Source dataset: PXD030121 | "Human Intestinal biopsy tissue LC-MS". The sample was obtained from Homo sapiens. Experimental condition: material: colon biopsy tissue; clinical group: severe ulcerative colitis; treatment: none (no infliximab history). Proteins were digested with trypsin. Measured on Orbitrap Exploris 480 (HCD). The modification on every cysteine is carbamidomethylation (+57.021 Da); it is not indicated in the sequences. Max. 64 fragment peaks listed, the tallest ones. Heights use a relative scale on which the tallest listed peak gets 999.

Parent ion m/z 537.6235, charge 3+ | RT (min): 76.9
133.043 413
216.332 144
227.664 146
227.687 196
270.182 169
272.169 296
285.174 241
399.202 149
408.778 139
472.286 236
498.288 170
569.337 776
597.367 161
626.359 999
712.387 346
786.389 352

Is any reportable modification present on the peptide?
None.

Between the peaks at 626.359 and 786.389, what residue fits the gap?
Gap: 160.030 | Match: cysteine (C) with carbamidomethylation | Residue mass: 160.031

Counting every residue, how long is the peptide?
15 residues in total.

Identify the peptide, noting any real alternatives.
  VGILDVDLCGPSIPR	high, 99%

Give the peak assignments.
626.359,y6
569.337,y5
133.043,imm(C(cam))
786.389,y7
712.387,b7
272.169,y2
285.174,y5++
472.286,y4
498.288,b5
270.182,b3
597.367,b6

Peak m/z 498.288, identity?
Peak at m/z 498.288, assigned b5: the first 5 residues (VGILD), charge 1+.